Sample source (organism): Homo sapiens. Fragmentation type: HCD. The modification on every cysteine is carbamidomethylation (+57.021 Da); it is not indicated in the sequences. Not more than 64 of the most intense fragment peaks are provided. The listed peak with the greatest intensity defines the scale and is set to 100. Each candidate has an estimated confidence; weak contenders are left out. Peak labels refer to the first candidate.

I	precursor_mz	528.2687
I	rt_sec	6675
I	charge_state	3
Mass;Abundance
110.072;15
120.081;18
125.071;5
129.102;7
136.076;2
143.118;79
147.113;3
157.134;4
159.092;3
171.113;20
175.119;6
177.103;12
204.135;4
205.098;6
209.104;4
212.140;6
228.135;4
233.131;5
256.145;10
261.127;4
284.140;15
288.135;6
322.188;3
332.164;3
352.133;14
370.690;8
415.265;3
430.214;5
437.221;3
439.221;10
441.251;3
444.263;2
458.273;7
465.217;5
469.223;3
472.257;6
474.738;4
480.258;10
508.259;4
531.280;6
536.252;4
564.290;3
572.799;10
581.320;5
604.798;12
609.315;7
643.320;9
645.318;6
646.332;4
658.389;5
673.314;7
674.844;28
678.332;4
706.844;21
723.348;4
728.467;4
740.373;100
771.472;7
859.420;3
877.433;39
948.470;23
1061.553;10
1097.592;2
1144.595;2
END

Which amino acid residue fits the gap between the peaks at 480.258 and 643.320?
Measured gap 163.062 versus residue mass 163.063: a match to tyrosine (Y).

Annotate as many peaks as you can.
175.119 y1; 480.258 y4; 643.320 y5; 740.373 y6; 370.690 y6²⁺; 877.433 y7; 439.221 y7²⁺; 948.470 y8; 474.738 y8²⁺; 1061.553 y9; 531.280 y9²⁺; 604.798 y10²⁺; 678.332 y11²⁺; 706.844 y12²⁺; 171.113 b2; 228.135 b3; 723.348 y6-NH3; 859.420 y7-H2O; 430.214 y7-H2O²⁺; 1144.595 y10-CH4SO; 572.799 y10-CH4SO²⁺; 646.332 y11-CH4SO²⁺; 674.844 y12-CH4SO²⁺; 143.118 a2; 177.103 int(GF-CO); 205.098 int(GF); 209.104 int(AH); 233.131 int(M(+15.99)L-CO); 261.127 int(M(+15.99)L); 322.188 int(LAH); 332.164 int(M(+15.99)LA); 352.133 int(GFM(+15.99)); 465.217 int(GFM(+15.99)L); 469.223 int(M(+15.99)LAH); 110.072 imm H; 120.081 imm F; 136.076 imm Y

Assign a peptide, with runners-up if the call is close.
AVGFM(+15.99)LAHPYGFTR
Est. probability: 0.99

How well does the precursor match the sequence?
The computed m/z is 528.2660; the error is therefore +5.1 ppm.